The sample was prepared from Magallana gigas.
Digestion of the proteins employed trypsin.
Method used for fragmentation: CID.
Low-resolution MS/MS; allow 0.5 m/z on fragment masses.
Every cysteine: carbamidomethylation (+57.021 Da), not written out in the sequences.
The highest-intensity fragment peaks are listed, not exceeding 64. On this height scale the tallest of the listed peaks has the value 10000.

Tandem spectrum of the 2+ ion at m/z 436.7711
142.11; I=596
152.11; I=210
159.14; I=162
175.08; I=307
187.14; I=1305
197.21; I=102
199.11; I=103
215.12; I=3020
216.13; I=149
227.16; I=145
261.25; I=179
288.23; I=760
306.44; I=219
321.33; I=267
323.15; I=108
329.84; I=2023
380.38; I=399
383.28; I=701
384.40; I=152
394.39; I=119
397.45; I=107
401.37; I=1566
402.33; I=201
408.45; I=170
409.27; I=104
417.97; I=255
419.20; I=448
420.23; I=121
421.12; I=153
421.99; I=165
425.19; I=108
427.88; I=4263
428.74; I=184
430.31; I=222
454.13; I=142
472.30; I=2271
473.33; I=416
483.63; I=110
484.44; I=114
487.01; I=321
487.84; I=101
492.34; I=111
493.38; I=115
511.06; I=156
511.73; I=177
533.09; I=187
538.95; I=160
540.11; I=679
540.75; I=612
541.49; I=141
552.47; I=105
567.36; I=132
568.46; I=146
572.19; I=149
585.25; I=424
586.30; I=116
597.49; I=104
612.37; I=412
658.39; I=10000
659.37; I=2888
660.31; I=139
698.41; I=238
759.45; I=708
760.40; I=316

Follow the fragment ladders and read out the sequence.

The precursor's neutral mass is 871.528 Da, given m/z 436.7711 and charge 2+.

y ions read from the C-terminal end; the starting point is water plus a proton (19.018):
y1 175.08: +156.06 = R
y2 288.23: +113.15 = L/I
y3 401.37: +113.14 = L/I
y4 472.30: +70.93 = A
y5 658.39: +186.09 = W
y6 759.45: +101.06 = T
Whole peptide (MH+) minus the last y ion: 113.08 = L/I

The b ladder begins at 1.007 (a proton) and is read from the N-terminus:
b2 215.12: +214.11 = a mass that would fit D + V, or L/I + T
b? 585.25: +370.13 = unidentified residues
b? 698.41: +113.16 = L/I
Remaining mass between the last b ion and MH+ - H2O: 156.11 = R

ITWAIIR, calculated mass 871.528 Da, is the peptide that was matched. Caveat: nothing in these steps tells L from I.

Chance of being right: 0.99
Marked peaks:
| m/z | ion |
|---|---|
| 175.08 | y1 |
| 288.23 | y2 |
| 401.37 | y3 |
| 472.30 | y4 |
| 658.39 | y5 |
| 329.84 | y5^2+ |
| 759.45 | y6 |
| 380.38 | y6^2+ |
| 215.12 | b2 |
| 585.25 | b5 |
| 698.41 | b6 |
| 187.14 | a2 |
| 427.88 | precursor-H2O^2+ |
| 402.33 | y3 13C |
| 473.33 | y4 13C |
| 586.30 | b5 13C |
| 659.37 | y5 13C |
| 760.40 | y6 13C |